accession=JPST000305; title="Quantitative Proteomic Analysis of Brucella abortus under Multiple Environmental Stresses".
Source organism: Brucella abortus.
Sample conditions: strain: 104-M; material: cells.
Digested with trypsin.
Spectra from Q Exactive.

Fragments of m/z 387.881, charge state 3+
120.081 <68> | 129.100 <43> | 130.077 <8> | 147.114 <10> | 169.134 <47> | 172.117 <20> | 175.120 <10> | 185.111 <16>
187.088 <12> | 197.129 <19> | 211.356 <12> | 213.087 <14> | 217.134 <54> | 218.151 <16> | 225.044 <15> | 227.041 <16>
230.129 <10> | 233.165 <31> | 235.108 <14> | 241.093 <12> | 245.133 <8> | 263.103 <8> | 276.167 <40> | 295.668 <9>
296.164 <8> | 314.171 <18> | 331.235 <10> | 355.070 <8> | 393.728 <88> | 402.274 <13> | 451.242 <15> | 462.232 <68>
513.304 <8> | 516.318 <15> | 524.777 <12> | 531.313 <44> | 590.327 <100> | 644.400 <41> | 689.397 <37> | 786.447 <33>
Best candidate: LFDPVKGETR
Confidence: very strong, 99%
PTMs: none; Intensity explained: 59%; Bonds covered: 8 of 9; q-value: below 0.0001; Protein match: Aspartyl/glutamyl-tRNA(Asn/Gln) amidotransferase subunit B (gatB, Q57DK8); Residues: 273-282; Observed mass: 1160.621 Da; Residues whose order the peaks leave open: G7-E8
Annotation: 590.327 y5; 393.728 y7 2+; 120.081 immonium F; 462.232 y4; 169.134 int. PV-CO; 276.167 y2; 689.397 y6; 786.447 y7; 233.165 a2; 197.129 int. PV; 451.242 y8 2+; 235.108 int. FD-CO; 213.087 int. DP; 524.777 y9 2+; 175.120 y1; 295.668 y5 2+; 263.103 int. FD
Looks chimeric with: MLEALAK [z=2] - 147.114 y1; 218.151 y2; 245.133 b2; 331.235 y3; 402.274 y4; 531.313 y5; 644.400 y6